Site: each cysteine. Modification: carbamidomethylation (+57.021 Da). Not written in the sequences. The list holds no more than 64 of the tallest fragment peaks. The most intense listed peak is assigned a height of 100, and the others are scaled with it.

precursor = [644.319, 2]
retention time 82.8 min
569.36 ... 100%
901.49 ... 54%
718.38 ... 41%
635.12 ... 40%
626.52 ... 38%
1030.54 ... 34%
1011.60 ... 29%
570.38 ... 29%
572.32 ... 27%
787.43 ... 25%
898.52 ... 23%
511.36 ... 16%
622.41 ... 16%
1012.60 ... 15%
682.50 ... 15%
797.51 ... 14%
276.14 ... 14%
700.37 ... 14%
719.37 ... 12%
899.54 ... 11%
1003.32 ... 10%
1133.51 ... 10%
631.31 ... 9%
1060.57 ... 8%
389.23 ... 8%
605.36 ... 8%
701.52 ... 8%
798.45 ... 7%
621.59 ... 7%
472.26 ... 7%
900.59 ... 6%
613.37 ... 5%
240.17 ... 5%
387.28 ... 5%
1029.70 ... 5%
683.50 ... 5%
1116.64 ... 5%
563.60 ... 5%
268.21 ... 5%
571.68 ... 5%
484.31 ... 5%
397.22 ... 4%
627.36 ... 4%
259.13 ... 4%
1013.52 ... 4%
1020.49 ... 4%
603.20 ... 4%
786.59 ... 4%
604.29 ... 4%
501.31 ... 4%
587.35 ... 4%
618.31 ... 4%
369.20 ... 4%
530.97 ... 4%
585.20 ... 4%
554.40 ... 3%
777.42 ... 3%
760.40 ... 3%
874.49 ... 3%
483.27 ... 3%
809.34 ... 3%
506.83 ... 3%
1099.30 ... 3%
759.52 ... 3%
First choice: GSIENFENELK[+8.0142]
Confidence: 0.99
Share of listed intensity explained: 36% | Cleavages seen: 8 of 10 | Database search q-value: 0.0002 | From protein: Homoserine dehydrogenase (metL, A0A0H3K8E1) | Protein positions: 366-376 | Neutral mass: 1286.623 Da
Peak identities: y7 (901.49), parent-18(2+) (635.12), y8 (1030.54), y9(2+) (572.32), y6 (787.43), y4 (511.36), y5-18 (622.41), b10 (1133.51), b6-17 (631.31), b3-18 (240.17), b4 (387.28), y2 (268.21), b5-17 (484.31), y3 (397.22), b9 (1020.49), b5 (501.31), b4-18 (369.20), b7 (777.42), b7-17 (760.40), b8-17 (874.49), b5-18 (483.27), b7-18 (759.52)

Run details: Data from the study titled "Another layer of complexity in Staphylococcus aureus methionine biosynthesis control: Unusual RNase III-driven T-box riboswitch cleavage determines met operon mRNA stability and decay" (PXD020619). The specimen is from Staphylococcus aureus subsp. aureus str. Newman. The sample was digested using trypsin. Precursor fragmentation: CID. Fragment masses are of low resolution, good to about 0.5 m/z.